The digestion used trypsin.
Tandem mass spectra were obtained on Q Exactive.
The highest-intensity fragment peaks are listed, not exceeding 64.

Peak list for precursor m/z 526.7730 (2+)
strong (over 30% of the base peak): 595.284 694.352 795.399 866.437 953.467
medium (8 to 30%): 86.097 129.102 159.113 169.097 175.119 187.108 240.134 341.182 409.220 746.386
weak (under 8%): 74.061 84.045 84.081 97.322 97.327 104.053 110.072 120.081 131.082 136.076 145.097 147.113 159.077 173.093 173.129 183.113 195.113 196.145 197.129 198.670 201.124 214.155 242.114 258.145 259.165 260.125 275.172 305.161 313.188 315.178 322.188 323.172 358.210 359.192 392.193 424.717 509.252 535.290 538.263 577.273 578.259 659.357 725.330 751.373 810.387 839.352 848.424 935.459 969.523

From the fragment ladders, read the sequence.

The neutral mass of the precursor (m/z 526.7730, 2+) is 1051.531 Da.

y series, reading in from the C-terminus, initial value water plus a proton (19.018):
y1 175.119: +156.101 = R
y2 322.188: +147.069 = F
y3 409.220: +87.032 = S
y4 538.263: +129.043 = E
y5 595.284: +57.021 = G
y6 694.352: +99.068 = V
y7 795.399: +101.047 = T
y8 866.437: +71.038 = A
y9 953.467: +87.030 = S
Going from the last y ion to the whole peptide (MH+): 99.07 = V

b ions read from the N-terminal end; the starting point is a proton (1.007):
b2 187.108: +186.101 = a gap, perhaps S + V
b3 258.145: +71.037 = A
b4 359.192: +101.047 = T

The peptide assignment is VSATVGESFR, for which the calculated mass is 1051.530 Da.

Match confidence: firm, 99%
Peak identities:
m/z 74.061: Imm-T
m/z 84.045: Imm-E-H2O
m/z 120.081: Imm-F
m/z 131.082: int. SA-CO
m/z 145.097: int. AT-CO
m/z 159.077: int. SA
m/z 159.113: a2
m/z 169.097: b2-H2O
m/z 173.093: int. AT
m/z 173.129: int. TV-CO
m/z 175.119: y1
m/z 183.113: int. TV-H2O
m/z 187.108: b2
m/z 201.124: int. TV
m/z 240.134: b3-H2O
m/z 242.114: int. SAT-H2O
m/z 258.145: b3
m/z 260.125: int. SAT
m/z 305.161: y2-NH3
m/z 322.188: y2
m/z 341.182: b4-H2O
m/z 359.192: b4
m/z 392.193: y3-NH3
m/z 409.220: y3
m/z 424.717: y8-H2O^2
m/z 538.263: y4
m/z 577.273: y5-H2O
m/z 578.259: y5-NH3
m/z 595.284: y5
m/z 694.352: y6
m/z 795.399: y7
m/z 848.424: y8-H2O
m/z 866.437: y8
m/z 935.459: y9-H2O
m/z 953.467: y9